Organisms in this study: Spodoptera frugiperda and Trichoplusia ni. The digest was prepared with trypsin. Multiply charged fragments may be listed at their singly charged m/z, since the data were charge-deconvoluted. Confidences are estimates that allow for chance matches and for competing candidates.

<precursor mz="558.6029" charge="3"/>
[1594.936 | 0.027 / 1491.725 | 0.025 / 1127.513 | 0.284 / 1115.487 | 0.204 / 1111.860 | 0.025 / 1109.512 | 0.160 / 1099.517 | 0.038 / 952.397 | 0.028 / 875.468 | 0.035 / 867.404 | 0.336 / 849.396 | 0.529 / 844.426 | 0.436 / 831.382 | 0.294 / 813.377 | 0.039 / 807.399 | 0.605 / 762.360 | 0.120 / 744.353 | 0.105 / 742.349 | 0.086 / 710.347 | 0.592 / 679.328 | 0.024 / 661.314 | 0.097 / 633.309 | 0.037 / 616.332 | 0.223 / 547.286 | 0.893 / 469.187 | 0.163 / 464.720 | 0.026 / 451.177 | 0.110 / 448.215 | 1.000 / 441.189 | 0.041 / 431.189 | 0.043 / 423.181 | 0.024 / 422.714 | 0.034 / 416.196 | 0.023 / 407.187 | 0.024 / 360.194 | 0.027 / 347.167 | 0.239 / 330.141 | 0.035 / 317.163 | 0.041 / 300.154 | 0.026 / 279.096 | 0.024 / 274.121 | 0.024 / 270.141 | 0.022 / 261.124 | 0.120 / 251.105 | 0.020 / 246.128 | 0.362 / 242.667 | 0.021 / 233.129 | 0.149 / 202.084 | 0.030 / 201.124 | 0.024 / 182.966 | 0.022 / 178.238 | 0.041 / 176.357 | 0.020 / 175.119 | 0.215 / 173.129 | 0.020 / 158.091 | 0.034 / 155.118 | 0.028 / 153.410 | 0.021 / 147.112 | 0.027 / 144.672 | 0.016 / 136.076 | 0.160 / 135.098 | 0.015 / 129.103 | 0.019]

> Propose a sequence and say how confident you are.
EAMHPLTSPYVTGDR (99%)

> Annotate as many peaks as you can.
y4 (448.215) | y5 (547.286) | y7 (807.399) | y6 (710.347) | b8-H2O (849.396) | b8 (867.404) | b10 (1127.513) | y3 (347.167) | y1 (175.119) | b4 (469.187) | imm(Y) (136.076) | b10-H2O (1109.512) | int(PY-CO) (233.129) | int(PY) (261.124) | b7-H2O (762.360) | b4-H2O (451.177) | b6-H2O (661.314) | y4-NH3 (431.189) | a4 (441.189) | y3-NH3 (330.141) | y1-NH3 (158.091) | int(PYV) (360.194) | b6 (679.328) | int(VT) (201.124) | int(VT-CO) (173.129)

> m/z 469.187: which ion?
The ion b4 gives the peak at m/z 469.187; it corresponds to the first 4 residues (EAMH), charge 1+.

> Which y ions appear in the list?
y1, y3, y4, y5, y6 and y7.

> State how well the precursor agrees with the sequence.
theoretical_mz=558.6032; error=-0.6 ppm.

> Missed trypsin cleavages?
No missed sites.